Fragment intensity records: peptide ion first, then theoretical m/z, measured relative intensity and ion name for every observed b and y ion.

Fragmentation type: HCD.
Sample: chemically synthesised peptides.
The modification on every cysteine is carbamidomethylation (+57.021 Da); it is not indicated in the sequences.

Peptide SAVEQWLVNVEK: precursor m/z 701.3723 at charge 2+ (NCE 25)
147.113 110 y1
159.076 270 b2
258.145 579 b3
276.155 210 y2
375.224 150 y3
387.187 310 b4
444.253 10 y7²⁺
489.267 689 y4
508.282 130 y8²⁺
515.246 230 b5
572.803 90 y9²⁺
588.335 569 y5
622.338 250 y10²⁺
657.856 30 y11²⁺
701.419 679 y6
814.409 180 b7
887.499 999 y7
913.478 130 b8
1015.557 619 y8
1027.521 30 b9
1126.589 140 b10
1144.600 709 y9
1243.668 140 y10
1255.632 30 b11

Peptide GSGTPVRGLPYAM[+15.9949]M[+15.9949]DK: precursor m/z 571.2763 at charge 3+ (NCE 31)
145.061 140 b2
147.113 80 y1
202.082 10 b3
262.140 50 y2
303.130 130 b4
409.175 60 y3
413.233 10 b9²⁺
444.186 410 y7²⁺
461.759 20 b10²⁺
499.251 40 b6
543.291 10 b11²⁺
556.211 80 y4
607.289 20 y10²⁺
627.248 230 y5
656.823 20 y11²⁺
705.349 999 y12²⁺
712.374 80 b8
755.873 50 y13²⁺
784.384 280 y14²⁺
790.311 160 y6
825.458 240 b9
887.364 380 y7
1085.574 10 b11

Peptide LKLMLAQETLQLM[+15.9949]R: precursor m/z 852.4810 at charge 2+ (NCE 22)
175.119 223 y1
242.186 447 b2
322.154 210 y2
355.270 210 b3
435.238 223 y3
486.311 302 b4
563.297 473 y4
599.395 605 b5
670.432 565 b6
676.381 276 y5
731.891 237 y12²⁺
777.429 605 y6
795.939 263 y13²⁺
798.491 355 b7
906.471 526 y7
927.533 250 b8
1034.530 762 y8
1105.567 999 y9
1141.665 276 b10
1218.651 592 y10
1269.724 184 b11
1349.692 368 y11
1382.808 158 b12
1462.776 513 y12
1529.843 237 b13

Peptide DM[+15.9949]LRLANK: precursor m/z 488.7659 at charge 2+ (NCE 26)
147.113 799 y1
261.156 400 y2
263.070 300 b2
358.692 300 b6²⁺
431.252 999 y7²⁺
445.277 100 y4
532.255 200 b4
601.378 100 y5
714.462 200 y6
716.376 999 b6
830.419 699 b7

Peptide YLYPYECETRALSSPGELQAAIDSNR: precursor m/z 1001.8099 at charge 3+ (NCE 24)
277.155 618 b2
376.194 92 y3
440.218 171 b3
491.221 79 y4
604.305 79 y5
635.823 276 y12²⁺
675.342 118 y6
679.339 66 y13²⁺
723.822 39 b11²⁺
746.379 171 y7
780.364 13 b12²⁺
823.880 26 b13²⁺
829.377 26 b6
867.396 26 b14²⁺
874.438 118 y8
943.490 39 y18²⁺
987.522 79 y9
1008.011 26 y19²⁺
1008.954 26 b17²⁺
1065.496 26 b18²⁺
1088.027 79 y20²⁺
1129.525 13 b19²⁺
1152.548 66 y21²⁺
1165.044 26 b20²⁺
1173.586 26 y11
1200.562 26 b21²⁺
1234.080 53 y22²⁺
1270.639 131 y12
1282.606 999 y23²⁺
1357.671 39 y13
1364.138 223 y24²⁺
1420.680 13 y25²⁺
1444.703 39 y14
1446.636 13 b11
1559.720 13 b12
1646.752 13 b13
1733.784 39 b14

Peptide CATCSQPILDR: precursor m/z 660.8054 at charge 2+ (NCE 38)
175.119 579 y1
232.075 390 b2
290.146 140 y2
307.187 10 y5²⁺
333.123 370 b3
403.230 190 y3
493.153 20 b4
516.314 60 y4
613.367 999 y5
741.425 120 y6
828.457 509 y7
988.488 410 y8
1089.536 500 y9
1160.573 70 y10

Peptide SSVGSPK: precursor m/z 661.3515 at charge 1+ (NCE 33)
147.113 70 y1
175.071 30 b2
244.166 999 y2
274.140 10 b3
331.161 50 b4
331.198 150 y3
388.219 160 y4
418.193 40 b5
487.287 90 y5
515.246 20 b6
574.320 30 y6

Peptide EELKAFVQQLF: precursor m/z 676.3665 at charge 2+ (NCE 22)
166.086 210 y1
259.092 100 b2
279.170 569 y2
372.177 60 b3
407.229 180 y3
473.256 90 b8²⁺
500.271 40 b4
535.287 290 y4
537.285 999 b9²⁺
571.309 130 b5
593.827 609 b10²⁺
634.356 80 y5
718.377 140 b6
781.424 40 y6
817.445 330 b7
852.461 40 y7
945.504 320 b8
980.556 70 y8
1073.563 759 b9
1093.641 80 y9
1186.647 70 b10

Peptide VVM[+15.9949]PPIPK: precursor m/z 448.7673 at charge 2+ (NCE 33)
147.113 60 y1
199.144 300 b2
244.166 370 y2
276.181 30 y5²⁺
346.180 90 b3
349.699 50 y6²⁺
357.250 20 y3
399.233 20 y7²⁺
454.302 120 y4
551.355 999 y5
698.391 340 y6
797.459 60 y7

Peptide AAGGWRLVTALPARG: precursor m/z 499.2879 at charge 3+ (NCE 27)
143.081 160 b2
200.103 20 b3
200.619 60 y4²⁺
257.161 20 y5²⁺
300.156 20 b6²⁺
303.178 10 y3
343.203 10 y7²⁺
392.737 20 y8²⁺
400.230 430 y4
406.232 20 b8²⁺
456.756 30 b9²⁺
492.275 30 b10²⁺
513.314 80 y5
527.330 20 y10²⁺
584.352 90 y6
620.370 40 y11²⁺
648.880 80 y12²⁺
677.391 999 y13²⁺
685.399 150 y7
712.389 40 b7
712.910 150 y14²⁺
784.468 10 y8
811.457 40 b8
912.505 40 b9
983.542 80 b10
1096.626 10 b11

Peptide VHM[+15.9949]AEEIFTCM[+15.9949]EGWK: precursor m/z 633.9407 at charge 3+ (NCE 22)
147.113 160 y1
237.135 40 b2
357.150 120 b6²⁺
390.214 80 y3
413.692 160 b7²⁺
464.189 450 y7²⁺
487.226 160 b8²⁺
519.256 70 y4
537.723 709 y8²⁺
584.250 70 b5
594.265 70 y9²⁺
617.765 20 b10²⁺
666.292 140 y5
713.292 719 b6
784.315 40 b13²⁺
826.376 999 b7
877.355 110 b14²⁺
927.370 919 y7
973.445 230 b8
1074.438 500 y8
1187.522 30 y9

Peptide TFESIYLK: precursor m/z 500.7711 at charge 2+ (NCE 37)
147.113 929 y1
249.123 589 b2
260.197 999 y2
423.260 799 y3
536.344 130 y4
623.376 430 y5
752.419 659 y6
899.487 30 y7